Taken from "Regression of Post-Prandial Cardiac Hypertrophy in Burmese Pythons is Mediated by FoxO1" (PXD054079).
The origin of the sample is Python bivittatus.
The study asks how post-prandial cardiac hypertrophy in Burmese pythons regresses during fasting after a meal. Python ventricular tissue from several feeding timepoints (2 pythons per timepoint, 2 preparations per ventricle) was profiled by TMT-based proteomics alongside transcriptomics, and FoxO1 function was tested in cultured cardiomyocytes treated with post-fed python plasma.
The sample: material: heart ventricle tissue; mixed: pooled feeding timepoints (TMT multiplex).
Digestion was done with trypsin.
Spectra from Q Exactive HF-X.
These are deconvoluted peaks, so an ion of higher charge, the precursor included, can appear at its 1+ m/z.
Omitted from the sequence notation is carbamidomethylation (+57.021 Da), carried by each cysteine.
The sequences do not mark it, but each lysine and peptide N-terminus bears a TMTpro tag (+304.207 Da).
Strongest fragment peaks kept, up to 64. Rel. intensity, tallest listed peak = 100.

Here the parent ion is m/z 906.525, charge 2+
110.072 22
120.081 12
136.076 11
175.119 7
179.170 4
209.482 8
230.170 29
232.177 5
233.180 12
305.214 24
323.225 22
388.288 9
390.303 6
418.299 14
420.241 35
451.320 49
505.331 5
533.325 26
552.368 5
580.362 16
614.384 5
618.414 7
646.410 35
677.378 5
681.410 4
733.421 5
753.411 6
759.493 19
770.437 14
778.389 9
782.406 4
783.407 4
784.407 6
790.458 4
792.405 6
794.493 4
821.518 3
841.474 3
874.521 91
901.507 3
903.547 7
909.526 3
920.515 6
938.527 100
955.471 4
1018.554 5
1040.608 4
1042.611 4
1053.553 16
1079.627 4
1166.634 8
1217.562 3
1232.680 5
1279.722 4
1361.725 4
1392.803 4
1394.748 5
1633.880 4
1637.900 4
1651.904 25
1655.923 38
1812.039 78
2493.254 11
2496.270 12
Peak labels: y1 +K (451.320), y2 +T (552.368), y3 +E (681.410), y4 +I (794.493), y5 +D (909.526), y7 +GI (1079.627), y9 +WE (1394.748), b1 +I (418.299), b3 +WE (733.421), b6 +GID (1018.554), b9 +IET (1361.725), a1 (390.303), prec (1812.039), cleaved tag (305.214)
Likeliest peptide: IWEGIDIETK
Chance of being right: 90%
PTMs: only the fixed ones
Intensity explained: 23%
Bond coverage: 7 of 9
Source protein: Calcineurin B homologous protein 3 (TESC, A0A9F2N6W9)
Residues: 190-199
Organism: Python bivittatus
Precursor neutral mass: 1811.035 Da
Order taken from the database: W2-E3, G4-I5